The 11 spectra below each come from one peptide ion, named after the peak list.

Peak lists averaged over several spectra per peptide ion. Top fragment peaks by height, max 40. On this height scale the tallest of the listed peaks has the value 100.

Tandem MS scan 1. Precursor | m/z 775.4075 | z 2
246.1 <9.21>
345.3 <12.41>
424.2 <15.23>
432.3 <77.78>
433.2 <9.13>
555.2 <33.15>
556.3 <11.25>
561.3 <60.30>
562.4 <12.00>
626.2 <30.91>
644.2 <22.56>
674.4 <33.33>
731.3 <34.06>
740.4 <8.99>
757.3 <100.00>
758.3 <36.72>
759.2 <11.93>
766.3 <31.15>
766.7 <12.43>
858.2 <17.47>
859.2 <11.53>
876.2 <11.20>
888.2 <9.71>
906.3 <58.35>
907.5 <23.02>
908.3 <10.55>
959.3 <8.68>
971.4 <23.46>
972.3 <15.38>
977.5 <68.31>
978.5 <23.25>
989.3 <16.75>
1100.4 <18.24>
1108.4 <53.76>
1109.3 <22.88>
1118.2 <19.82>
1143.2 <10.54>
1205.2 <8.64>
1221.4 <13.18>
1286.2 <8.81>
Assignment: GLGTLMAMTLESVAR
Chance of being right: 99%
Bond coverage: 9 of 14; Species: Escherichia coli; Stretches of unproven order: G1-T4, M8-T9, A14-R15
Peak labels:
246.1 <9.21> y2
345.3 <12.41> y3
424.2 <15.23> b5-18
432.3 <77.78> y4
433.2 <9.13> y4 isotope
555.2 <33.15> b6-18 or y10^2+
556.3 <11.25> ?
561.3 <60.30> y5
562.4 <12.00> y5 isotope
626.2 <30.91> b7-18
644.2 <22.56> b7
674.4 <33.33> y6
731.3 <34.06> ?
740.4 <8.99> ?
757.3 <100.00> ?
758.3 <36.72> ?
759.2 <11.93> ?
766.3 <31.15> precursor-18^2+
766.7 <12.43> ?
858.2 <17.47> b9-18
859.2 <11.53> b9-18 isotope
876.2 <11.20> b9
888.2 <9.71> ?
906.3 <58.35> y8
907.5 <23.02> ?
908.3 <10.55> ?
959.3 <8.68> y9-18
971.4 <23.46> b10-18
972.3 <15.38> b10-18 isotope
977.5 <68.31> y9
978.5 <23.25> y9 isotope
989.3 <16.75> b10
1100.4 <18.24> b11-18
1108.4 <53.76> y10
1109.3 <22.88> y10 isotope
1118.2 <19.82> b11
1143.2 <10.54> ?
1205.2 <8.64> ?
1221.4 <13.18> y11
1286.2 <8.81> ?

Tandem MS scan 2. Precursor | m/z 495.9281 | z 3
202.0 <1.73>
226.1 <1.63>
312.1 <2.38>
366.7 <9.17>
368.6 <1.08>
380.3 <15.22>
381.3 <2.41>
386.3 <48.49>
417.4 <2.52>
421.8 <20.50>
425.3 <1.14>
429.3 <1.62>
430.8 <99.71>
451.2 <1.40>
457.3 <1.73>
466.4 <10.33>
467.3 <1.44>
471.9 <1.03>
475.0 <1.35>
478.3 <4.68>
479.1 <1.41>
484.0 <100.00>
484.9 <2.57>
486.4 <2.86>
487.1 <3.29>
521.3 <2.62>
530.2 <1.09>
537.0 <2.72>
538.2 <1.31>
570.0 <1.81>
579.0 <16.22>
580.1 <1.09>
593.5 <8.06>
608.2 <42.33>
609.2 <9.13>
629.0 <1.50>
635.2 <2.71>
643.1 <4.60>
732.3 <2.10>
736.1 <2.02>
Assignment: EAEPQAKPPTVYR
Chance of being right: 99%
Bond coverage: 4 of 12; Species: Escherichia coli; Stretches of unproven order: E1-E3, P4-Q5, P8-R13
Peak labels:
202.0 <1.73> ?
226.1 <1.63> ?
312.1 <2.38> b3-18
366.7 <9.17> y6^2+
368.6 <1.08> ?
380.3 <15.22> y10-18^3+
381.3 <2.41> ?
386.3 <48.49> y10^3+
417.4 <2.52> b8-18^2+
421.8 <20.50> y7-18^2+
425.3 <1.14> ?
429.3 <1.62> ?
430.8 <99.71> y7^2+
451.2 <1.40> ?
457.3 <1.73> ?
466.4 <10.33> y8^2+
467.3 <1.44> ?
471.9 <1.03> ?
475.0 <1.35> ?
478.3 <4.68> ?
479.1 <1.41> ?
484.0 <100.00> ?
484.9 <2.57> ?
486.4 <2.86> ?
487.1 <3.29> ?
521.3 <2.62> ?
530.2 <1.09> ?
537.0 <2.72> ?
538.2 <1.31> ?
570.0 <1.81> ?
579.0 <16.22> y10^2+
580.1 <1.09> ?
593.5 <8.06> ?
608.2 <42.33> b6-18
609.2 <9.13> b6-18 isotope
629.0 <1.50> ?
635.2 <2.71> ?
643.1 <4.60> ?
732.3 <2.10> y6
736.1 <2.02> ?

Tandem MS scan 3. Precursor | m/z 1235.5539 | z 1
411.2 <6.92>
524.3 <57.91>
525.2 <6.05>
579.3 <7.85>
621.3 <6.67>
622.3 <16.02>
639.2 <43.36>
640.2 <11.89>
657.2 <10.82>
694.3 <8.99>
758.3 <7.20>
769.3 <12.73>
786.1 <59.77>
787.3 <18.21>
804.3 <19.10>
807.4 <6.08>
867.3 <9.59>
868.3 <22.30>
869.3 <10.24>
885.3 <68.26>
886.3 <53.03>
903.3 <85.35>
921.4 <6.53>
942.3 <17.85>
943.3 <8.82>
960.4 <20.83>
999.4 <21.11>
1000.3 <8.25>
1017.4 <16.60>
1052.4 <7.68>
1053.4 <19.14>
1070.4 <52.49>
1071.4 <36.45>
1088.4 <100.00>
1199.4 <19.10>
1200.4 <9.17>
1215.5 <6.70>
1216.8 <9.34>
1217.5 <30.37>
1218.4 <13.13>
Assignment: EGQNLDFVGGAE
Chance of being right: 99%
Bond coverage: 9 of 11; Species: Escherichia coli; Stretches of unproven order: E1-Q3
Peak labels:
411.2 <6.92> ?
524.3 <57.91> b5-18
525.2 <6.05> b5-18 isotope
579.3 <7.85> y6
621.3 <6.67> ?
622.3 <16.02> ?
639.2 <43.36> b6-18
640.2 <11.89> b6-18 isotope
657.2 <10.82> b6
694.3 <8.99> y7
758.3 <7.20> ?
769.3 <12.73> ?
786.1 <59.77> ?
787.3 <18.21> ?
804.3 <19.10> b7
807.4 <6.08> y8
867.3 <9.59> ?
868.3 <22.30> ?
869.3 <10.24> ?
885.3 <68.26> b8-18
886.3 <53.03> ?
903.3 <85.35> b8
921.4 <6.53> y9
942.3 <17.85> b9-18
943.3 <8.82> b9-18 isotope
960.4 <20.83> b9
999.4 <21.11> b10-18
1000.3 <8.25> b10-18 isotope
1017.4 <16.60> b10
1052.4 <7.68> ?
1053.4 <19.14> ?
1070.4 <52.49> b11-18
1071.4 <36.45> b11-18 isotope
1088.4 <100.00> b11
1199.4 <19.10> ?
1200.4 <9.17> ?
1215.5 <6.70> ?
1216.8 <9.34> ?
1217.5 <30.37> precursor-18
1218.4 <13.13> ?

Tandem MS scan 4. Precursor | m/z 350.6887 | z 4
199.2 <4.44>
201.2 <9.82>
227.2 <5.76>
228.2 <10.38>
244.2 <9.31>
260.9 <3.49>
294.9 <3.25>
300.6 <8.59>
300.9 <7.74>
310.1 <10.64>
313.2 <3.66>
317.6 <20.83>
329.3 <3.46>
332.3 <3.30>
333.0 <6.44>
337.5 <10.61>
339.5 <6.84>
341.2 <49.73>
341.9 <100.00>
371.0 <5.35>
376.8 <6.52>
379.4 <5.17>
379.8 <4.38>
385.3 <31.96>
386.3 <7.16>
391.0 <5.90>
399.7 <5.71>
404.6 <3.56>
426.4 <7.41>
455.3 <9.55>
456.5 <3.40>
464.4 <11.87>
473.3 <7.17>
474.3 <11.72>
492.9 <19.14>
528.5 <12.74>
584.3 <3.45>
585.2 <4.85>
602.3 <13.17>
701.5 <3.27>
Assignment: DIHVHVPEGATPK
Chance of being right: 99%
Bond coverage: 5 of 12; Species: Escherichia coli; Stretches of unproven order: D1-V6, P7-E8, P12-K13
Peak labels:
199.2 <4.44> ?
201.2 <9.82> a2
227.2 <5.76> ?
228.2 <10.38> ?
244.2 <9.31> y2
260.9 <3.49> ?
294.9 <3.25> ?
300.6 <8.59> ?
300.9 <7.74> ?
310.1 <10.64> b8^3+
313.2 <3.66> ?
317.6 <20.83> ?
329.3 <3.46> ?
332.3 <3.30> ?
333.0 <6.44> ?
337.5 <10.61> ?
339.5 <6.84> ?
341.2 <49.73> y7-18^2+
341.9 <100.00> ?
371.0 <5.35> ?
376.8 <6.52> ?
379.4 <5.17> ?
379.8 <4.38> ?
385.3 <31.96> ?
386.3 <7.16> ?
391.0 <5.90> ?
399.7 <5.71> ?
404.6 <3.56> ?
426.4 <7.41> ?
455.3 <9.55> y5-18 or b8-18^2+
456.5 <3.40> ?
464.4 <11.87> b8^2+
473.3 <7.17> y5
474.3 <11.72> ?
492.9 <19.14> b9^2+
528.5 <12.74> b10^2+
584.3 <3.45> ?
585.2 <4.85> ?
602.3 <13.17> y6 or b5
701.5 <3.27> b6

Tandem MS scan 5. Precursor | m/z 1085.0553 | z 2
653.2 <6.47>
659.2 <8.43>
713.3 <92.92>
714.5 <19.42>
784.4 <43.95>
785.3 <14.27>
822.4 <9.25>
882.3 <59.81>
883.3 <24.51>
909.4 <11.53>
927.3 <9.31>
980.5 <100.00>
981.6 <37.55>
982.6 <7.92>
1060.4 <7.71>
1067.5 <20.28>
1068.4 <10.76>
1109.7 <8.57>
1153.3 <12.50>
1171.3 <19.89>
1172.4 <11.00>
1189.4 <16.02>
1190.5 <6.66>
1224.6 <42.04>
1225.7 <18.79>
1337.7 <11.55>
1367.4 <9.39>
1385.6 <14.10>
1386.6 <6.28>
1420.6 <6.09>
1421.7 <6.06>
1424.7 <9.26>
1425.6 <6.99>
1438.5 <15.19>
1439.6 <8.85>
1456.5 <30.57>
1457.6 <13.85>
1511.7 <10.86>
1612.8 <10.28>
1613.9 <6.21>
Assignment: GGTIDITSSIDEPVAPAEGIAR
Chance of being right: 90%
Bond coverage: 9 of 21; Species: Escherichia coli; Stretches of unproven order: G1-I6, P13-V14, P16-R22
Peak labels:
653.2 <6.47> ?
659.2 <8.43> ?
713.3 <92.92> y7
714.5 <19.42> ?
784.4 <43.95> y8
785.3 <14.27> y8 isotope
822.4 <9.25> ?
882.3 <59.81> ?
883.3 <24.51> ?
909.4 <11.53> ?
927.3 <9.31> b10-18
980.5 <100.00> y10
981.6 <37.55> y10 isotope
982.6 <7.92> ?
1060.4 <7.71> b11
1067.5 <20.28> ?
1068.4 <10.76> ?
1109.7 <8.57> y11
1153.3 <12.50> ?
1171.3 <19.89> ?
1172.4 <11.00> ?
1189.4 <16.02> b12
1190.5 <6.66> b12 isotope
1224.6 <42.04> y12
1225.7 <18.79> y12 isotope
1337.7 <11.55> y13
1367.4 <9.39> ?
1385.6 <14.10> b14
1386.6 <6.28> b14 isotope
1420.6 <6.09> ?
1421.7 <6.06> ?
1424.7 <9.26> y14
1425.6 <6.99> y14 isotope
1438.5 <15.19> ?
1439.6 <8.85> ?
1456.5 <30.57> b15
1457.6 <13.85> b15 isotope
1511.7 <10.86> y15
1612.8 <10.28> y16
1613.9 <6.21> y16 isotope

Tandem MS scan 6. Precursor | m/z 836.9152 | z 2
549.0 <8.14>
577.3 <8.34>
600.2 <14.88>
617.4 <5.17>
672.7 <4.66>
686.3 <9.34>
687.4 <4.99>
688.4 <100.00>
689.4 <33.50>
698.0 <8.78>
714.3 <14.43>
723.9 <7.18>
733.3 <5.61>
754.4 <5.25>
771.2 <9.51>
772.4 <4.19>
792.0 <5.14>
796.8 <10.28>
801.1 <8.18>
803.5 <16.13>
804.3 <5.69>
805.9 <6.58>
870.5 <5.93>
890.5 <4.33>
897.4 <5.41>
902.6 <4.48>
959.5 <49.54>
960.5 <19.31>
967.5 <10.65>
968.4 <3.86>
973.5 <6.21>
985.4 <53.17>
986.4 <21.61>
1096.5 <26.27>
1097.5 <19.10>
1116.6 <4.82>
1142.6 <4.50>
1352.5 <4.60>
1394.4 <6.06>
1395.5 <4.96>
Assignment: FYEHHGVDPVGIFR
Chance of being right: 90%
Bond coverage: 6 of 13; Species: Escherichia coli; Stretches of unproven order: F1-E3, P9-R14
Peak labels:
549.0 <8.14> y10^2+
577.3 <8.34> b4
600.2 <14.88> ?
617.4 <5.17> y11^2+
672.7 <4.66> ?
686.3 <9.34> a5
687.4 <4.99> ?
688.4 <100.00> y6
689.4 <33.50> y6 isotope
698.0 <8.78> ?
714.3 <14.43> b5
723.9 <7.18> ?
733.3 <5.61> ?
754.4 <5.25> ?
771.2 <9.51> b6
772.4 <4.19> ?
792.0 <5.14> ?
796.8 <10.28> ?
801.1 <8.18> ?
803.5 <16.13> y7
804.3 <5.69> ?
805.9 <6.58> ?
870.5 <5.93> b7
890.5 <4.33> ?
897.4 <5.41> ?
902.6 <4.48> y8
959.5 <49.54> y9
960.5 <19.31> y9 isotope
967.5 <10.65> b8-18
968.4 <3.86> b8-18 isotope
973.5 <6.21> ?
985.4 <53.17> b8
986.4 <21.61> b8 isotope
1096.5 <26.27> y10
1097.5 <19.10> y10 isotope
1116.6 <4.82> ?
1142.6 <4.50> ?
1352.5 <4.60> ?
1394.4 <6.06> ?
1395.5 <4.96> ?

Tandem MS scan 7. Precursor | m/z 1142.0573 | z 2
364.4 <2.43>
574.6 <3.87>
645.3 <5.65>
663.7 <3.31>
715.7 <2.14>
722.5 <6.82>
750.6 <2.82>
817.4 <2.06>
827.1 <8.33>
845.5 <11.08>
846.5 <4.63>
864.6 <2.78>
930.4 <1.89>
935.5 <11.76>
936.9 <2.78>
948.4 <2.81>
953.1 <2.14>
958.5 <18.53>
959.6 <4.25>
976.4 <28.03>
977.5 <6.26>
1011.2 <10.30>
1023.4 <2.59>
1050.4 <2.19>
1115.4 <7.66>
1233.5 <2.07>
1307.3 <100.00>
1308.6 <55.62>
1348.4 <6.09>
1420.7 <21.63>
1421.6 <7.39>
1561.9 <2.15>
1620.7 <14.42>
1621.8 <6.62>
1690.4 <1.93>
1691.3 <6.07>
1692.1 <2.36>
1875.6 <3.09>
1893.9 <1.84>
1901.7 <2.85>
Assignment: EDHPLASLLPC[+57.0215]DNVFAIESR
Chance of being right: 99%
Bond coverage: 6 of 19; Species: Escherichia coli; Stretches of unproven order: E1-A6, S7-L8, P10-C11, N13-V14, F15-R20
Peak labels:
364.4 <2.43> ?
574.6 <3.87> ?
645.3 <5.65> b6-18
663.7 <3.31> ?
715.7 <2.14> ?
722.5 <6.82> ?
750.6 <2.82> ?
817.4 <2.06> ?
827.1 <8.33> ?
845.5 <11.08> b8-18
846.5 <4.63> ?
864.6 <2.78> ?
930.4 <1.89> ?
935.5 <11.76> y8
936.9 <2.78> ?
948.4 <2.81> a9
953.1 <2.14> ?
958.5 <18.53> b9-18
959.6 <4.25> b9-18 isotope
976.4 <28.03> b9
977.5 <6.26> b9 isotope
1011.2 <10.30> y18-18^2+
1023.4 <2.59> ?
1050.4 <2.19> y9
1115.4 <7.66> ?
1233.5 <2.07> b11
1307.3 <100.00> y11
1308.6 <55.62> ?
1348.4 <6.09> b12
1420.7 <21.63> y12
1421.6 <7.39> y12 isotope
1561.9 <2.15> b14
1620.7 <14.42> y14
1621.8 <6.62> y14 isotope
1690.4 <1.93> ?
1691.3 <6.07> ?
1692.1 <2.36> ?
1875.6 <3.09> ?
1893.9 <1.84> ?
1901.7 <2.85> ?

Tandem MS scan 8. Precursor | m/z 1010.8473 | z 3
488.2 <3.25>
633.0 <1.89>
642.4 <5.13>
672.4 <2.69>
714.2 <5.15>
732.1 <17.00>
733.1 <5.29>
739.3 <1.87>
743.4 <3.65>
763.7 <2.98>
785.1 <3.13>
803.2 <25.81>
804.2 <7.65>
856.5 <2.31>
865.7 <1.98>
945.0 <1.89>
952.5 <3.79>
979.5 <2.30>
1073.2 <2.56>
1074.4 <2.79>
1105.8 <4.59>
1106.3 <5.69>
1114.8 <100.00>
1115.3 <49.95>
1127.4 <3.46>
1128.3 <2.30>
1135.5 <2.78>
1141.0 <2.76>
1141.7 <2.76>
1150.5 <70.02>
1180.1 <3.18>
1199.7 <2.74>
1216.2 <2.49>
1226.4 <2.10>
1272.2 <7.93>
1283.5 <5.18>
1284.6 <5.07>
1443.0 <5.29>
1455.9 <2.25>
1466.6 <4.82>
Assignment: AEVM[+15.9949]DAVAPGGLGGTYAGNPIAC[+57.0215]VAALEVLK
Chance of being right: 90%
Bond coverage: 9 of 30; Species: Escherichia coli; Stretches of unproven order: A1-A6, P9-L12, G13-N19, P20-I21, A22-V24, A26-L27, E28-K31
Peak labels:
488.2 <3.25> y4
633.0 <1.89> ?
642.4 <5.13> y12^2+
672.4 <2.69> y6
714.2 <5.15> b7-18
732.1 <17.00> b7
733.1 <5.29> b7 isotope
739.3 <1.87> ?
743.4 <3.65> y7
763.7 <2.98> ?
785.1 <3.13> ?
803.2 <25.81> b8
804.2 <7.65> b8 isotope
856.5 <2.31> ?
865.7 <1.98> ?
945.0 <1.89> ?
952.5 <3.79> y19^2+
979.5 <2.30> b21^2+
1073.2 <2.56> ?
1074.4 <2.79> ?
1105.8 <4.59> ?
1106.3 <5.69> ?
1114.8 <100.00> y23^2+
1115.3 <49.95> ?
1127.4 <3.46> b12
1128.3 <2.30> b12 isotope
1135.5 <2.78> b24-18^2+
1141.0 <2.76> y24-18^2+
1141.7 <2.76> ?
1150.5 <70.02> y24^2+
1180.1 <3.18> b25^2+
1199.7 <2.74> y25^2+
1216.2 <2.49> ?
1226.4 <2.10> ?
1272.2 <7.93> b27^2+
1283.5 <5.18> ?
1284.6 <5.07> ?
1443.0 <5.29> ?
1455.9 <2.25> ?
1466.6 <4.82> ?

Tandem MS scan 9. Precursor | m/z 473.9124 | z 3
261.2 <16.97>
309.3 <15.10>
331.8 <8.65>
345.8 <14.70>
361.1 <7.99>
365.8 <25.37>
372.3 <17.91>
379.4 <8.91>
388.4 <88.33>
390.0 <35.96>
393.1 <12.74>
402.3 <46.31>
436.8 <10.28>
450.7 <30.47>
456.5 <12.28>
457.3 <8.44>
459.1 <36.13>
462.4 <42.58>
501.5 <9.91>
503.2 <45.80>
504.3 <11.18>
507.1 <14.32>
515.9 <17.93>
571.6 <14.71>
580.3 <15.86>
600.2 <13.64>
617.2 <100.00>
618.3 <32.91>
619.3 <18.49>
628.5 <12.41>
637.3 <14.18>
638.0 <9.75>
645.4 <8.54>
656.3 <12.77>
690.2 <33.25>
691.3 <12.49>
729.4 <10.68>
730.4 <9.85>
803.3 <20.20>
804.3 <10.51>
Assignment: FGREEALNLENK
Chance of being right: 99%
Bond coverage: 6 of 11; Species: Escherichia coli; Stretches of unproven order: F1-R3, E4-A6, N11-K12
Peak labels:
261.2 <16.97> y2
309.3 <15.10> y5^2+
331.8 <8.65> ?
345.8 <14.70> b6^2+
361.1 <7.99> b3
365.8 <25.37> y6^2+
372.3 <17.91> ?
379.4 <8.91> ?
388.4 <88.33> ?
390.0 <35.96> y3
393.1 <12.74> ?
402.3 <46.31> b7^2+
436.8 <10.28> ?
450.7 <30.47> ?
456.5 <12.28> ?
457.3 <8.44> ?
459.1 <36.13> b8^2+
462.4 <42.58> ?
501.5 <9.91> ?
503.2 <45.80> y4
504.3 <11.18> y4 isotope
507.1 <14.32> ?
515.9 <17.93> b9^2+
571.6 <14.71> ?
580.3 <15.86> b10^2+
600.2 <13.64> y5-17
617.2 <100.00> y5
618.3 <32.91> y5 isotope
619.3 <18.49> ?
628.5 <12.41> ?
637.3 <14.18> b11^2+ or y11^2+
638.0 <9.75> ?
645.4 <8.54> ?
656.3 <12.77> ?
690.2 <33.25> b6
691.3 <12.49> b6 isotope
729.4 <10.68> ?
730.4 <9.85> ?
803.3 <20.20> b7
804.3 <10.51> b7 isotope

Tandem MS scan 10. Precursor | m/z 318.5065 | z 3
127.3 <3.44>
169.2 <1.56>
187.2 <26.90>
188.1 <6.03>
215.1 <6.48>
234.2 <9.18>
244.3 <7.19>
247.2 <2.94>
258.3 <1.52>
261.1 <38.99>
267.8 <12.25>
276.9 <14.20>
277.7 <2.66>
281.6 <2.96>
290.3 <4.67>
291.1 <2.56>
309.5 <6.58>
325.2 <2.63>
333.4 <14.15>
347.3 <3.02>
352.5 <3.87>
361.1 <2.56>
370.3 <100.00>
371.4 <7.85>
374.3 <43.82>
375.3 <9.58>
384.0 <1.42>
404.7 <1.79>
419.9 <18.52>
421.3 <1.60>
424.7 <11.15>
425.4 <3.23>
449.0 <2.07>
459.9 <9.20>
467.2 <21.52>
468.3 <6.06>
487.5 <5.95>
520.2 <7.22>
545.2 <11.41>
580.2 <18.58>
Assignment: DVHDILNK
Chance of being right: 99%
Bond coverage: 5 of 7; Species: Escherichia coli; Stretches of unproven order: H3-D4, N7-K8
Peak labels:
127.3 <3.44> ?
169.2 <1.56> ?
187.2 <26.90> a2
188.1 <6.03> ?
215.1 <6.48> b2
234.2 <9.18> b4^2+
244.3 <7.19> ?
247.2 <2.94> ?
258.3 <1.52> ?
261.1 <38.99> y2
267.8 <12.25> ?
276.9 <14.20> ?
277.7 <2.66> ?
281.6 <2.96> ?
290.3 <4.67> ?
291.1 <2.56> ?
309.5 <6.58> ?
325.2 <2.63> ?
333.4 <14.15> ?
347.3 <3.02> b6^2+
352.5 <3.87> ?
361.1 <2.56> ?
370.3 <100.00> y6^2+
371.4 <7.85> ?
374.3 <43.82> y3
375.3 <9.58> y3 isotope
384.0 <1.42> ?
404.7 <1.79> ?
419.9 <18.52> y7^2+
421.3 <1.60> ?
424.7 <11.15> ?
425.4 <3.23> ?
449.0 <2.07> ?
459.9 <9.20> ?
467.2 <21.52> b4
468.3 <6.06> b4 isotope
487.5 <5.95> y4
520.2 <7.22> ?
545.2 <11.41> ?
580.2 <18.58> b5

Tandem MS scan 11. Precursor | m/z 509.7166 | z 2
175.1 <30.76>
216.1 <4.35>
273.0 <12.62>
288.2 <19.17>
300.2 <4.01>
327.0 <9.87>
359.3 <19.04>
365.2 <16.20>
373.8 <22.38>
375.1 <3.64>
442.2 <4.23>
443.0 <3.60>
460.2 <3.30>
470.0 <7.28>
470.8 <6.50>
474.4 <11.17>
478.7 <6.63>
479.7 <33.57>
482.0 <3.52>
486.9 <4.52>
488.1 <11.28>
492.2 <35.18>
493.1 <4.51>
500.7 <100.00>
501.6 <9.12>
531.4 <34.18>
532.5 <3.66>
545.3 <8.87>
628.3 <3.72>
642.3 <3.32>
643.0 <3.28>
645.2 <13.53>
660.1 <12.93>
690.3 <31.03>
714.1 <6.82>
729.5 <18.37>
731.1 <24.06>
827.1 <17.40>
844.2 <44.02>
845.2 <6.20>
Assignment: C[+39.9949]ETNGDAIR
Chance of being right: 99%
Bond coverage: 7 of 8; Species: Escherichia coli; Stretches of unproven order: C1-E2
Peak labels:
175.1 <30.76> y1
216.1 <4.35> ?
273.0 <12.62> b2
288.2 <19.17> y2
300.2 <4.01> ?
327.0 <9.87> ?
359.3 <19.04> y3
365.2 <16.20> ?
373.8 <22.38> y7^2+ or b3
375.1 <3.64> ?
442.2 <4.23> ?
443.0 <3.60> ?
460.2 <3.30> a4
470.0 <7.28> b4-18
470.8 <6.50> ?
474.4 <11.17> y4
478.7 <6.63> ?
479.7 <33.57> ?
482.0 <3.52> ?
486.9 <4.52> ?
488.1 <11.28> b4
492.2 <35.18> ?
493.1 <4.51> ?
500.7 <100.00> precursor-18^2+
501.6 <9.12> ?
531.4 <34.18> y5
532.5 <3.66> y5 isotope
545.3 <8.87> b5
628.3 <3.72> y6-17
642.3 <3.32> b6-18
643.0 <3.28> b6-17
645.2 <13.53> y6
660.1 <12.93> b6
690.3 <31.03> ?
714.1 <6.82> b7-17
729.5 <18.37> ?
731.1 <24.06> b7
827.1 <17.40> b8-17
844.2 <44.02> b8
845.2 <6.20> b8 isotope

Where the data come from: The biological source of the sample is Escherichia coli. The data were collected using CID fragmentation. Fragment tolerance: 0.5 m/z.